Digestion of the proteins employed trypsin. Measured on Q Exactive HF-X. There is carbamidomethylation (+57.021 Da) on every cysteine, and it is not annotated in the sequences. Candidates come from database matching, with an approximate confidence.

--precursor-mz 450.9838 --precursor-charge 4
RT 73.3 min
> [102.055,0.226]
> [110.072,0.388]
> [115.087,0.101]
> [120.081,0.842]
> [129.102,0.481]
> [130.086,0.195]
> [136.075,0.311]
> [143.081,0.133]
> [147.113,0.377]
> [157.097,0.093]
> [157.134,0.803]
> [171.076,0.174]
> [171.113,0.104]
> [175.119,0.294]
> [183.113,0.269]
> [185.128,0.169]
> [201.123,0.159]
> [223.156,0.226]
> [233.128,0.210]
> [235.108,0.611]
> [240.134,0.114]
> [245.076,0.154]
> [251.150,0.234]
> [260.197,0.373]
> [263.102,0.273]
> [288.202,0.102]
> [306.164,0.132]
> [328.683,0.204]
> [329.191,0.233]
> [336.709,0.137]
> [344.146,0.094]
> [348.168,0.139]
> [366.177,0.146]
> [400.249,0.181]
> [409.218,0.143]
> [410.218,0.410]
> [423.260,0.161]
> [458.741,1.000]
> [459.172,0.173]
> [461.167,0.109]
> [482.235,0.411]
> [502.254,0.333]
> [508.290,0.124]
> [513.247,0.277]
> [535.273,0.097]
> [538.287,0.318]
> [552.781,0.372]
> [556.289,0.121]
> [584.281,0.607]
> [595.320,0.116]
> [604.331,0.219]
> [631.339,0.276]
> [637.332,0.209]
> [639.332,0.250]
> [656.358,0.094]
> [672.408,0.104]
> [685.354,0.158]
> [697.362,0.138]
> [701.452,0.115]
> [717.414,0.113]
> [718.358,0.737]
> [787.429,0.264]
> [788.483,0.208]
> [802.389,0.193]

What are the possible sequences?
HIDFALTSPYGGGRPGR (prob. 0.99)

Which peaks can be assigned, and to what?
110.07 (Imm-H) | 120.08 (Imm-F) | 136.08 (Imm-Y) | 157.13 (internal AL-CO) | 175.12 (y1) | 185.13 (internal AL) | 223.16 (a2) | 235.11 (internal DF-CO) | 251.15 (b2) | 263.10 (internal DF) | 306.16 (y9³⁺) | 328.68 (y7²⁺) | 329.19 (y3) | 348.17 (b3-H2O) | 366.18 (b3) | 410.22 (y8²⁺) | 458.74 (y9²⁺) | 502.25 (y10²⁺) | 513.25 (b4) | 552.78 (y11²⁺) | 556.29 (a5) | 584.28 (b5) | 639.33 (y7-NH3) | 656.36 (y7) | 697.36 (b6) | 802.39 (y8-NH3)

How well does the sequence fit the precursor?
Against the calculated m/z of 450.9840, the error is -0.3 ppm.

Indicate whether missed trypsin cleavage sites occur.
The peptide contains none.

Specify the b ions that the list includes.
b2, b3, b4, b5 and b6.

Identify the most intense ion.
The ion y9²⁺ gives the peak at m/z 458.741; it corresponds to the last 9 residues (PYGGGRPGR), charge 2+.